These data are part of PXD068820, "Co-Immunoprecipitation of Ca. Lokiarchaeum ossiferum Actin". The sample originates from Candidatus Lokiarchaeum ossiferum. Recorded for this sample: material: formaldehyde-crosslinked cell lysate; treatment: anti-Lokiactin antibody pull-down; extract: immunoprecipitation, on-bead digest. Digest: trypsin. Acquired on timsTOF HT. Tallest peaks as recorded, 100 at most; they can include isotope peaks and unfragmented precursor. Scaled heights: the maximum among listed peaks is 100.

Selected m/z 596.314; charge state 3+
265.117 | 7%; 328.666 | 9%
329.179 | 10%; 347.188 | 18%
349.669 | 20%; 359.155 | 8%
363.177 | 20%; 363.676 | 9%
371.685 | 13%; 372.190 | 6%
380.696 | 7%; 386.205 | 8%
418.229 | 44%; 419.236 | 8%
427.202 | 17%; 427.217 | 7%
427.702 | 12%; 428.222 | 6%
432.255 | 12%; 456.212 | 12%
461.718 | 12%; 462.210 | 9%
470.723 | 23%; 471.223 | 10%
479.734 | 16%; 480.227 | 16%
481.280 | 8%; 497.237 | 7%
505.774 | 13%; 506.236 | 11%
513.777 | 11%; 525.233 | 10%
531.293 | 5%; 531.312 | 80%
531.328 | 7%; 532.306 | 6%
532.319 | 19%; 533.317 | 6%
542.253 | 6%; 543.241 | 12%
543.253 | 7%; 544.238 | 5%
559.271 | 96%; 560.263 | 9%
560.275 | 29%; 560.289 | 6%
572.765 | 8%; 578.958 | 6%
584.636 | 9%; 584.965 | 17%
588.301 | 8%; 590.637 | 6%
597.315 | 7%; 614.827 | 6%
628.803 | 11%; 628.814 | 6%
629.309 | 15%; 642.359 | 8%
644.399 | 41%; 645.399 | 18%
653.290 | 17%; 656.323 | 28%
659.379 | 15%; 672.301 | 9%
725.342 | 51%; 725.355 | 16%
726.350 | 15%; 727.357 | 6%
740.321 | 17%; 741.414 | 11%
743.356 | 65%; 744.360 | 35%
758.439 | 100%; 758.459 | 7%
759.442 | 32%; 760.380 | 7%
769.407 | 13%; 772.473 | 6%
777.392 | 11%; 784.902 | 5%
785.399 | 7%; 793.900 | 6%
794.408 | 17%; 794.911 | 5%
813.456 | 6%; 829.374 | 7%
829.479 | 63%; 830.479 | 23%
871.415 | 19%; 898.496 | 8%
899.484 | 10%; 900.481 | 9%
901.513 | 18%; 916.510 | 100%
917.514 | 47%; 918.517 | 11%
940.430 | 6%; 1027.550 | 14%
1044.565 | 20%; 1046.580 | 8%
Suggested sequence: SLKDDPSQSANLLAEAK
Assignment confidence: 0.99
Mods: none | Molecular formula: C75H127N21O29 | Calculated mass: 1785.9109 Da | Share of listed intensity explained: 72% | Bond coverage: 12 of 16 | Specificity: one end was not made by the enzyme
Annotation:
- y9, 916.510
- y7, 758.439
- b5, 559.271
- y5, 531.312
- b7, 743.356
- y8, 829.479
- b7-H2O, 725.342
- y9 M+1, 917.514
- y4, 418.229
- y6, 644.399
- b7 M+1, 744.360
- y7 M+1, 759.442
- b5 M+1, 560.275
- b6, 656.323
- b9-H2O 2+, 470.723
- y8 M+1, 830.479
- b7-H2O 2+, 363.177
- y10, 1044.565
- b8, 871.415
- y5 M+1, 532.319
- y3, 347.188
- y6 M+1, 645.399
- b8-H2O 2+, 427.202
- b9 2+, 479.734
- b7-H2O M+1, 726.350
- y10-NH3, 1027.550
- b8-H2O 2+ M+1, 427.702
- int(KDDP), 456.212
- b10-H2O 2+, 506.236
- y10-H2O 2+, 513.777
- y7-NH3, 741.414
- y9 M+2, 918.517
- y3-H2O, 329.179
- y9-NH3, 899.484
- b9-H2O 2+ M+1, 471.223
- b7-H2O 2+ M+1, 363.676
- b6 2+, 328.666
- y9-NH3 M+1, 900.481
- int(KDD), 359.155
- int(SANL), 386.205
- y4 M+1, 419.236
- y9-H2O, 898.496
- b4-NH3, 427.217
- b15 2+, 785.399
- p-NH3 3+, 590.637
- b9-H2O, 940.430
- y15 2+, 793.900
- b7-H2O M+2, 727.357
- b5-NH3, 542.253
- y12 2+, 614.827
- b12 2+, 628.814
- y15-H2O 2+, 784.902